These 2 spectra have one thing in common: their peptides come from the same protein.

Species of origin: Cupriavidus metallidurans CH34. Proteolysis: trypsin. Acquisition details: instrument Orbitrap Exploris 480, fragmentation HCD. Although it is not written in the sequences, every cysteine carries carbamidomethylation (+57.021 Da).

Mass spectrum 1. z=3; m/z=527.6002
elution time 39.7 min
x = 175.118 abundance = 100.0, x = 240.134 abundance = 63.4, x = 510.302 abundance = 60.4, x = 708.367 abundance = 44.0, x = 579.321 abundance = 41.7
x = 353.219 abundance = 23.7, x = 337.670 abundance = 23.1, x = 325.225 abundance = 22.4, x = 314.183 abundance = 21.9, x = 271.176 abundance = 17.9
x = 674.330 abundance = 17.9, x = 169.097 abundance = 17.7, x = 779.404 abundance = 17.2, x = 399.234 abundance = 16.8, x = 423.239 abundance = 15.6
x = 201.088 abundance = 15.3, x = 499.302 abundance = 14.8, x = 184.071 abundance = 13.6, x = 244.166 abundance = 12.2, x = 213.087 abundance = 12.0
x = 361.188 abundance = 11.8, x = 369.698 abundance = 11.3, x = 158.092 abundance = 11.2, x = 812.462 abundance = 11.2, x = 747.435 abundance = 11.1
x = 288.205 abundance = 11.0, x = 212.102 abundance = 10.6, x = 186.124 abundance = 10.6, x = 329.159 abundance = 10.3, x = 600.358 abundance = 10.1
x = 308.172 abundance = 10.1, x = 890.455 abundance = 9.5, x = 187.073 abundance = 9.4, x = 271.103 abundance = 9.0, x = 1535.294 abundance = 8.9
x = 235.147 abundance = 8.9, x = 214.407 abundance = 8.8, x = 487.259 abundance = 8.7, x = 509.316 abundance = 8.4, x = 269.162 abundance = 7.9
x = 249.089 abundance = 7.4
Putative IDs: {"RIEQM(ox)QAEGVTFR": 0.99}
Annotation: 175.12 [y1]; 423.24 [y3]; 579.32 [y5]; 708.37 [y6]; 779.40 [y7]; 399.23 [b3]; 674.33 [b5]; 337.67 [b5²⁺]; 158.09 [y1-NH3]; 329.16 [b5-NH3²⁺]

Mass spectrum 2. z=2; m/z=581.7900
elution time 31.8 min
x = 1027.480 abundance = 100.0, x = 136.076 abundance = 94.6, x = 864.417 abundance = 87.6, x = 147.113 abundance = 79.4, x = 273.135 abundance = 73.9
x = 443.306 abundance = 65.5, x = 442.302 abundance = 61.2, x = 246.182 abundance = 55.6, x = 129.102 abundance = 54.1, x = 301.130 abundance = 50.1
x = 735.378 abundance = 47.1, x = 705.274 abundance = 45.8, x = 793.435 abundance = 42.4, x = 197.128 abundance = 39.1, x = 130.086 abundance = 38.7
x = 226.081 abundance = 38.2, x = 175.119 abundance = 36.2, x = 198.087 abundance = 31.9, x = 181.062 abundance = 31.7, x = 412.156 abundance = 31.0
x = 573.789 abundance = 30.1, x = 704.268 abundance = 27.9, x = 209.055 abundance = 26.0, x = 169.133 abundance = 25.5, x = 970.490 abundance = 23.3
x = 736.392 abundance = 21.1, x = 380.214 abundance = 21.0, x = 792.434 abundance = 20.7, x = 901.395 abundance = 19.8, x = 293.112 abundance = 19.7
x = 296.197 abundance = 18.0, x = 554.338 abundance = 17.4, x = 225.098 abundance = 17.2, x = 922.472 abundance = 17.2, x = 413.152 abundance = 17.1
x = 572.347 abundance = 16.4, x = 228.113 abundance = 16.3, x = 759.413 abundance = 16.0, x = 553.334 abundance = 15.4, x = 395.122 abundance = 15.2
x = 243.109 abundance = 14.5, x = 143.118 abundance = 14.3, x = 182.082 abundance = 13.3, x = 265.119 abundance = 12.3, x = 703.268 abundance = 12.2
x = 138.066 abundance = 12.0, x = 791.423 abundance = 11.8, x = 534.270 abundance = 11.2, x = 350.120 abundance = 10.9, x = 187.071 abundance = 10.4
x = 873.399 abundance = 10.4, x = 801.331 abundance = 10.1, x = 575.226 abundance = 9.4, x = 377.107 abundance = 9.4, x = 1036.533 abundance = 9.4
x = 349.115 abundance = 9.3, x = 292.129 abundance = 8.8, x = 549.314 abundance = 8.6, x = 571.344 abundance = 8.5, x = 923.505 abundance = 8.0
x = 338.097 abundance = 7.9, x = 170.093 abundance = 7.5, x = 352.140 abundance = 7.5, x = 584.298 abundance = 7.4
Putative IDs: {"QNEGYEPVVK": 0.99}
Annotation: 147.11 [y1]; 246.18 [y2]; 442.30 [y4]; 571.34 [y5]; 791.42 [y7]; 243.11 [b2]; 129.10 [y1-H2O]; 130.09 [y1-NH3]; 553.33 [y5-H2O]; 225.10 [b2-H2O]; 226.08 [b2-NH3]; 703.27 [b6-H2O]; 296.20 [internal-PVV]; 136.08 [Imm-Y]
Probable second peptide in the scan: HYEGEQFVR [z=2] - 175.12 [y1]; 301.13 [b2]; 549.31 [y4]; 735.38 [y6]; 864.42 [y7]; 1027.48 [y8]

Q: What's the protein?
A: Glutamate synthase, 4Fe-4S protein, small subunit (gltD, Q1LI92).

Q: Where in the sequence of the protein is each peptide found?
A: QNEGYEPVVK (13-22), RIEQMQAEGVTFR (199-211).

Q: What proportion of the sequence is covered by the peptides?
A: 5% of the sequence (23 out of 487 residues).